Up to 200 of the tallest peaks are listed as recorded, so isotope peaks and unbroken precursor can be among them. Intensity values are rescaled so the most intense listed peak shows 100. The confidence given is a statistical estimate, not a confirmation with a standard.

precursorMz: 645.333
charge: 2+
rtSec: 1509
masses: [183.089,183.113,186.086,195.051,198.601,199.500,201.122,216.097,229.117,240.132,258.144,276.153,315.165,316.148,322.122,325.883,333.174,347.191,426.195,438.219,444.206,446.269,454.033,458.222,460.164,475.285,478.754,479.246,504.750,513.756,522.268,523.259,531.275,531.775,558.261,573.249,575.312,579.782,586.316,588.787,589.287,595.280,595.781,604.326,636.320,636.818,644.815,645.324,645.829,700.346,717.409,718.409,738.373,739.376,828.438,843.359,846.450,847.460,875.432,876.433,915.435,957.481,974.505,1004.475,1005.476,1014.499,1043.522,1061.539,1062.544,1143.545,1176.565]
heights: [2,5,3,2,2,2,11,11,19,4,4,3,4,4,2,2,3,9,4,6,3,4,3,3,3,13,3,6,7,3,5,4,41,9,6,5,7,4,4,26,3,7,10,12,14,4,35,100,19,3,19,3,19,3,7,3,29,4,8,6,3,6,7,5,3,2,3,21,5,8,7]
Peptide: LDSQELEKAEK
Conf.: very high
Elemental formula: C54H92N14O22 | Calculated mass: 1288.6511 Da | Intensity explained: 73% | Cleavages seen: 10 of 10 | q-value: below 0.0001 | Protein: cysteine desulfurase (CTHT_0051230, G0SDB9) | Taxon: Chaetomium thermophilum
Fragment annotation:
mz,ion
645.324,parent++
531.275,y9++
846.450,y7
588.787,y10++
1061.539,y9
229.117,b2
645.829,parent++ M+1
717.409,y6
636.320,parent-H2O++
475.285,y4
604.326,y5
201.122,a2
216.097,int SQ
347.191,y3
531.775,y9++ M+1
1143.545,b10
974.505,y8
1176.565,y10
828.438,y7-H2O
479.246,y8-NH3++
957.481,y8-NH3
522.268,y9-H2O++
573.249,b5
1062.544,y9 M+1
579.782,y10-H2O++
316.148,b3
586.316,y5-H2O
258.144,y2-H2O
426.195,b4-H2O
636.818,parent-H2O++ M+1
847.460,y7 M+1
444.206,b4
460.164,int DSQE
589.287,y10++ M+1
276.153,y2
458.222,int SQEL
718.409,y6 M+1
1043.522,y9-H2O
478.754,y8-H2O++
1014.499,b9

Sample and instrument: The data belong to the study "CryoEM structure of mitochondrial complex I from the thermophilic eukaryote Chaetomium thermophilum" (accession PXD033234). In terms of species, the sample is from Thermochaetoides thermophila. Proteolysis: trypsin. Spectra from Orbitrap Fusion Lumos, fragmentation method HCD.